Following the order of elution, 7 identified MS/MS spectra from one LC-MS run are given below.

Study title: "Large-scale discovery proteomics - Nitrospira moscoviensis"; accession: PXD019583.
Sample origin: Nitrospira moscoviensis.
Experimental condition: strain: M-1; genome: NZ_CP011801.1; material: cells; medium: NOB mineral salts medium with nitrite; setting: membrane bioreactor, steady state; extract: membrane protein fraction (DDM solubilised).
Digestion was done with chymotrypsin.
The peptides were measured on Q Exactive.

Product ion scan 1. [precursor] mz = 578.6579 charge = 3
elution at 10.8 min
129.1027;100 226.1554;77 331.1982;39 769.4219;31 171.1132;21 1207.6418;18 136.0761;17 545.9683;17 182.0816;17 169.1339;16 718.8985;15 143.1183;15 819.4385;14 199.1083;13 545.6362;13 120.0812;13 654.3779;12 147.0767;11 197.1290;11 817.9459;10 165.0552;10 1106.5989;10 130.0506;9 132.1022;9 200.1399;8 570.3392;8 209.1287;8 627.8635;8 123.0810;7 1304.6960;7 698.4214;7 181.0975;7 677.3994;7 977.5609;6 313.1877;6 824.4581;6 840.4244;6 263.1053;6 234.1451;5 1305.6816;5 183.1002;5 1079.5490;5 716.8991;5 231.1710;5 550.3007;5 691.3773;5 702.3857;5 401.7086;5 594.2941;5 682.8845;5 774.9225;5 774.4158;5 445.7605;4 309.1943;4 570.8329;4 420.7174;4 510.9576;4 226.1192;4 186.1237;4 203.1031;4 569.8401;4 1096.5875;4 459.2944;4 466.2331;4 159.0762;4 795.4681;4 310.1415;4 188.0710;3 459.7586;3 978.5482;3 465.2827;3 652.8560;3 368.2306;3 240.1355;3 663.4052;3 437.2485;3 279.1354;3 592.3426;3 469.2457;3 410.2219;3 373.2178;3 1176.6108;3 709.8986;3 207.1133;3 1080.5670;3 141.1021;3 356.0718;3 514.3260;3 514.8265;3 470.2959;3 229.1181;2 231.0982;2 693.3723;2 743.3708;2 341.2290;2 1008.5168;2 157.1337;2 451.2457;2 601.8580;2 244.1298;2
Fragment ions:
- y2 +KS, 234.1451
- y3 +P, 331.1982
- y4 +K, 459.2944
- y7 +PAA, 698.4214
- y8 +P, 795.4681
- y13++, 654.3779
- y14++ +E, 718.8985
- y15++ +T, 769.4219
- y16++ +P, 817.9459
- y16+++, 545.6362
- b2 +VP, 197.1290
- b14++, 702.3857
- y3-H2O, 313.1877
- y14-H2O++, 709.8986
- b5-H2O, 466.2331
- a2, 169.1339
- int(PAA), 240.1355
- int(PAAK), 368.2306
- int(PPAAK), 465.2827
- y16+++ isotope, 545.9683
Likeliest peptide: VPTEGERLGPPAAKPKS
P(correct): 0.99

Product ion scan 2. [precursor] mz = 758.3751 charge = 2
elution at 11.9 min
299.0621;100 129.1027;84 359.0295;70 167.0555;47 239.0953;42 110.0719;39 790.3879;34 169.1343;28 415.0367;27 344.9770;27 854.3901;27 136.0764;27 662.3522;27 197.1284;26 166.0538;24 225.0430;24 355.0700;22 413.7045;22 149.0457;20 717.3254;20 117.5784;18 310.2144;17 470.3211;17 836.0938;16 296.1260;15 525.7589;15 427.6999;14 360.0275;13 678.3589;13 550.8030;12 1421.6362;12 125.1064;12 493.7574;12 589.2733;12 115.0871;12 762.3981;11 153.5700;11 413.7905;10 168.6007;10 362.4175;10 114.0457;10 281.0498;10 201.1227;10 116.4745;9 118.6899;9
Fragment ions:
- y2 +NY, 296.1260
- y6, 662.3522
- b6, 589.2733
- b7 +Q, 717.3254
- b8 +H, 854.3901
- b8++, 427.6999
- b10++ +PV, 525.7589
- b8-CH4SO, 790.3879
- imm H, 110.0719
- imm Y, 136.0764
Likeliest peptide: KAM[+15.9949]GGQQHPVLGNY
P(correct): 0.90

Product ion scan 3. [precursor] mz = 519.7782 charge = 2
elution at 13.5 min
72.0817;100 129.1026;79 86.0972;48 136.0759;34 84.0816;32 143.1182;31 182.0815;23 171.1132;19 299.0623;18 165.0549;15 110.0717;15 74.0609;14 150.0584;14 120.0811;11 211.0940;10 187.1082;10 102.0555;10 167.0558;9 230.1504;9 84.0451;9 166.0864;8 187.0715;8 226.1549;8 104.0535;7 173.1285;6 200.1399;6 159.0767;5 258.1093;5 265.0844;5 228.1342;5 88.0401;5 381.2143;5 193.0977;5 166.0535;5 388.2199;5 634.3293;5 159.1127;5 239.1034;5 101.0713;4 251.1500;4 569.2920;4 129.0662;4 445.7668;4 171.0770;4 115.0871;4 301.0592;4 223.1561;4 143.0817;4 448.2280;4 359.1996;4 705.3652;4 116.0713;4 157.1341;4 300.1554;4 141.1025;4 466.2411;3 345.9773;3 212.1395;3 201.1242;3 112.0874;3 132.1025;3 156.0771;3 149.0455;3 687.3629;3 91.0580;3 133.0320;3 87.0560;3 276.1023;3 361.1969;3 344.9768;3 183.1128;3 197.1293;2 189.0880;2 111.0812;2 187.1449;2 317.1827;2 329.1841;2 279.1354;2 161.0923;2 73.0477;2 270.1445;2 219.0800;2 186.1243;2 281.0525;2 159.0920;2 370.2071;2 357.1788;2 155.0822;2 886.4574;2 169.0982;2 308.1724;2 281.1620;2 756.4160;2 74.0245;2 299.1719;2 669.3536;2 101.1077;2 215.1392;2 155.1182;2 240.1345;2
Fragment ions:
- y1 +Y, 182.0815
- y3 +KA, 381.2143
- y5 +ST, 569.2920
- b2 +VA, 171.1132
- b3 +G, 228.1342
- b4 +E, 357.1788
- a2, 143.1182
- a3, 200.1399
- a4, 329.1841
- int(AGE), 258.1093
- int(STK-H2O), 299.1719
- int(GEI), 300.1554
- int(STK), 317.1827
- int(STKA), 388.2199
- imm V, 72.0817
- imm T, 74.0609
- imm E-H2O, 84.0451
- imm K-NH3, 84.0816
- imm L/I, 86.0972
- imm K, 101.1077
- imm E, 102.0555
- imm Y, 136.0759
Likeliest peptide: VAGEISTKAY
P(correct): 0.99

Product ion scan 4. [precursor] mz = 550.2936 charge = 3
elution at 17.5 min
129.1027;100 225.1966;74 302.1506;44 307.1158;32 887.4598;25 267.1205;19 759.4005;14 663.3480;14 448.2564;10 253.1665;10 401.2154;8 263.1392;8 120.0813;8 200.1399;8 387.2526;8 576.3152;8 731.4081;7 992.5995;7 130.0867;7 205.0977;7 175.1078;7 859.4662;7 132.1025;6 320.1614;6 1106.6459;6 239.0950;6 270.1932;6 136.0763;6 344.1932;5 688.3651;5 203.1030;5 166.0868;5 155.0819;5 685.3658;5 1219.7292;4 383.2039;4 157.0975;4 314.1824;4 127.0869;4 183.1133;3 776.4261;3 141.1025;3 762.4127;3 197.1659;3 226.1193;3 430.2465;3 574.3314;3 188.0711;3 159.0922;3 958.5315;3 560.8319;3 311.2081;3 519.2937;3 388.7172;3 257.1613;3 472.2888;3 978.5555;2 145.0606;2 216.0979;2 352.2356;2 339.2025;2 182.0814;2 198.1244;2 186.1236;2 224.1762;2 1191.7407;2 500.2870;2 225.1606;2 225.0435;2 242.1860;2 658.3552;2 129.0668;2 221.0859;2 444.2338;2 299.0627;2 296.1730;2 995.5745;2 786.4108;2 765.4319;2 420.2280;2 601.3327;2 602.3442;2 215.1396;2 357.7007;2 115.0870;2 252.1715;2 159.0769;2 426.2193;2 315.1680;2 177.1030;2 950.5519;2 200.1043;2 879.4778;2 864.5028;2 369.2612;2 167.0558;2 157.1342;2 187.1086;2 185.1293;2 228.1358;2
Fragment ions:
- y1 +F, 166.0868
- y2 +P, 263.1392
- y3 +G, 320.1614
- y4 +K, 448.2564
- y5 +A, 519.2937
- y6 +G, 576.3152
- y7 +S, 663.3480
- y8 +V, 762.4127
- b2 +TT, 203.1030
- b4 +LR, 472.2888
- b5 +E, 601.3327
- b6 +S, 688.3651
- b7 +A, 759.4005
- b8 +Q, 887.4598
- b8++, 444.2338
- y3-H2O, 302.1506
- y4-H2O, 430.2465
- b4-NH3++, 228.1358
- a2, 175.1078
- a7, 731.4081
- a8, 859.4662
- int(SGA), 216.0979
- int(GAK), 257.1613
- int(GAKG), 314.1824
- int(QVS), 315.1680
- int(SGAK), 344.1932
- int(TLRE), 500.2870
- imm F, 120.0813
Likeliest peptide: TTLRESAQVSGAKGPF
P(correct): 0.99

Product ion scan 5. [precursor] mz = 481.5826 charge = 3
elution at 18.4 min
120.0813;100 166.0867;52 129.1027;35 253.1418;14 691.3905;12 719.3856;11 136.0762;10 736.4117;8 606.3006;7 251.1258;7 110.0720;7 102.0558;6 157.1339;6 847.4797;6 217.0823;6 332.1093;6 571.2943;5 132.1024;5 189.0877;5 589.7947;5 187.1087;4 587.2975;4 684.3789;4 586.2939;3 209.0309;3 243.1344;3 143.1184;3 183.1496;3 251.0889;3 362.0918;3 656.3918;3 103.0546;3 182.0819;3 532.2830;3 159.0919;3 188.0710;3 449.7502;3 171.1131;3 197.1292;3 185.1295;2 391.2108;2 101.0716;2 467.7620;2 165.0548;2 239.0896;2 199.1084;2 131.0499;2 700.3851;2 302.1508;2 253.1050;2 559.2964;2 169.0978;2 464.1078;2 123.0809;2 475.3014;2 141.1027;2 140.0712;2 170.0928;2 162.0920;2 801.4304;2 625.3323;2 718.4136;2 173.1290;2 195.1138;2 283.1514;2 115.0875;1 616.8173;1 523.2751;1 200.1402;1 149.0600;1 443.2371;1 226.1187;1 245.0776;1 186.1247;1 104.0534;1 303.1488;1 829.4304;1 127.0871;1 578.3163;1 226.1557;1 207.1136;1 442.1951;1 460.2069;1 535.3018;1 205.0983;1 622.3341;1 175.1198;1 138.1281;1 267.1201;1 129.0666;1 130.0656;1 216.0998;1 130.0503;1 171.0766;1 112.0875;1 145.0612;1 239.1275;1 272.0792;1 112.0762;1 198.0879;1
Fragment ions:
- y1 +F, 166.0867
- b3 +FSR, 391.2108
- b5 +TN, 606.3006
- b6 +I, 719.3856
- b7 +K, 847.4797
- b8++ +S, 467.7620
- b9++ +E, 532.2830
- b10++ +D, 589.7947
- b9-H2O++, 523.2751
- a2, 207.1136
- a6, 691.3905
- int(SE-CO), 189.0877
- int(TN-H2O), 198.0879
- int(TN), 216.0998
- int(SE), 217.0823
- int(ED), 245.0776
- int(SED), 332.1093
- int(KSED), 460.2069
- imm E, 102.0558
- imm R-NH3, 112.0875
- imm F, 120.0813
Likeliest peptide: FSRTNIKSEDVF
P(correct): 0.99

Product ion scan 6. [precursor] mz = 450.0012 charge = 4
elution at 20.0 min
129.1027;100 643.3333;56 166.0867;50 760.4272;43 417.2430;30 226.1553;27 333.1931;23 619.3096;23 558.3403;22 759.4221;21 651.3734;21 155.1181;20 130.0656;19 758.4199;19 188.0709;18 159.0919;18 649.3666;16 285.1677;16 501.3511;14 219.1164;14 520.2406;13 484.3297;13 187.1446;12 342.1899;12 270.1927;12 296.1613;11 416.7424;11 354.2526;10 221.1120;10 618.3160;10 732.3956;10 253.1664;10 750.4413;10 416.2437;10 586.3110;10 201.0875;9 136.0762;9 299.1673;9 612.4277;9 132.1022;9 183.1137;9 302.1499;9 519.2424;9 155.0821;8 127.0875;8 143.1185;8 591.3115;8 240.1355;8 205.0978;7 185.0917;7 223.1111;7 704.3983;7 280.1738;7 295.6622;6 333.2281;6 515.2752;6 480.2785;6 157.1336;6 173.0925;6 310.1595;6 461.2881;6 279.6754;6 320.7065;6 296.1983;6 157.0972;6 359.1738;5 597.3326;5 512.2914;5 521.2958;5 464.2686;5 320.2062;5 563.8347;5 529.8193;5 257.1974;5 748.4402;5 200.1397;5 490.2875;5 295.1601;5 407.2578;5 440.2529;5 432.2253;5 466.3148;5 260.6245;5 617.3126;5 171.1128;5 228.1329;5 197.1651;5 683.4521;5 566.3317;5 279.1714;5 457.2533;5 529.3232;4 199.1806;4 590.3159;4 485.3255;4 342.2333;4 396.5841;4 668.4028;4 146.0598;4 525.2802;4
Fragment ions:
- y1 +W, 205.0978
- y2 +P, 302.1499
- y3 +G, 359.1738
- y4 +R, 515.2752
- y5 +A, 586.3110
- y6 +G, 643.3333
- b2 +IR, 270.1927
- b4 +IT, 484.3297
- b5 +K, 612.4277
- b6 +A, 683.4521
- b6++, 342.2333
- b8++ +ED, 464.2686
- b10++ +GG, 521.2958
- b14+++, 480.2785
- b2-NH3, 253.1664
- b2-NH3++, 127.0875
- b4-H2O, 466.3148
- b6-H2O++, 333.2281
- b10-H2O++, 512.2914
- b12-H2O++, 597.3326
- imm W, 159.0919
Likeliest peptide: IRITKAEDGGIGARGPW
P(correct): 0.99

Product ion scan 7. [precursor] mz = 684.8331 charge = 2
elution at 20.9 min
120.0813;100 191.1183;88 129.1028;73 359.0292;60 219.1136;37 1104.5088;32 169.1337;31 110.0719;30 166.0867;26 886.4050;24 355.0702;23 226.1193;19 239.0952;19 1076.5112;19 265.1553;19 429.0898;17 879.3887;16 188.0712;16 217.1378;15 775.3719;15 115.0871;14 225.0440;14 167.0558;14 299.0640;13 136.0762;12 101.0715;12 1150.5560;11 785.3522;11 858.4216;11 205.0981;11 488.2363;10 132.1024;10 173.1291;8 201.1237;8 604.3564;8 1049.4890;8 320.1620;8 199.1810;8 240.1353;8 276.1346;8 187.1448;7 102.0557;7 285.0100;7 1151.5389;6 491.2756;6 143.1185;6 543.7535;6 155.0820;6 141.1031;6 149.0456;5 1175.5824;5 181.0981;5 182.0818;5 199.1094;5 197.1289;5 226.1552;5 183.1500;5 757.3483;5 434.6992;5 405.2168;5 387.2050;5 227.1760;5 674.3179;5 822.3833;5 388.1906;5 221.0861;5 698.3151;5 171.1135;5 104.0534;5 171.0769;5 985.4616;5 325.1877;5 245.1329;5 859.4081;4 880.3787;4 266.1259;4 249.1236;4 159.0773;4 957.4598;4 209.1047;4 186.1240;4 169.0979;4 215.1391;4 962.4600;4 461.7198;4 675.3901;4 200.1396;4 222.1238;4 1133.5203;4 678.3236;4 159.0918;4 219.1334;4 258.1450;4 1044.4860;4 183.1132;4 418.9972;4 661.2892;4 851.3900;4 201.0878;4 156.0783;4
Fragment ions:
- y1 +F, 166.0867
- y2 +V, 265.1553
- y9, 962.4600
- y11 +TS, 1150.5560
- b2 +AF, 219.1136
- b3 +T, 320.1620
- b6 +SDR, 678.3236
- b8 +SG, 822.3833
- b9 +G, 879.3887
- b11 +PQ, 1104.5088
- y7-NH3, 674.3179
- y11-NH3, 1133.5203
- b6-NH3, 661.2892
- b11-H2O++, 543.7535
- a2, 191.1183
- a11, 1076.5112
- int(PQV), 325.1877
- imm Q, 101.0715
- imm F, 120.0813
Likeliest peptide: AFTSDRSGGPQVF
P(correct): 0.99